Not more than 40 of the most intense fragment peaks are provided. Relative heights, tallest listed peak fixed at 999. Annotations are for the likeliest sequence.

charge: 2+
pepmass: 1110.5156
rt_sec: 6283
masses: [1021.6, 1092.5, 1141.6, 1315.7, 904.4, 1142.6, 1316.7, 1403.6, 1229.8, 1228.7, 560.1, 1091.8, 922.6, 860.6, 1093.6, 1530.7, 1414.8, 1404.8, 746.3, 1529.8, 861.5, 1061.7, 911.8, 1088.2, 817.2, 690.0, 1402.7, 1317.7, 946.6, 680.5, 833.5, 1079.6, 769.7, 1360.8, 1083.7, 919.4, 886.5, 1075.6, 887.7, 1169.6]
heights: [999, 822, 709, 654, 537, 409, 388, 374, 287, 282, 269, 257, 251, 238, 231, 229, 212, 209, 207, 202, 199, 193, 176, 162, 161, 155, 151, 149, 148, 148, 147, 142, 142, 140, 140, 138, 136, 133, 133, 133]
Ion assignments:
560.1  y(5)
746.3  y(6) +W
1229.8  y(11)
1316.7  y(12) +S
1530.7  y(14) +DV
904.4  b(9)
886.5  b(9)-H2O
1228.7  b(13)-H2O
1317.7  y(12) 13C
Best candidate: EAADFGVDVSSPAIN[+0.9840]WPNAMK [0.35]; or EAADFGVDVSSPAINWPNAMK selected as M+1 [0.10]; or another sequence or form [0.55]
Precursor neutral mass: 2219.017 Da

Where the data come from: Organism: Myxococcus xanthus DK 1622. Recorded for this sample: strain: DK1622; material: colony cells from interaction zone; medium: CTT agar (1.5%); pairing: wild type with wild type (non-boundary); genotype: wild type. The proteins were cleaved with trypsin. Setup: LTQ Orbitrap Velos, CID. Fragment masses are of low resolution, good to about 0.5 m/z.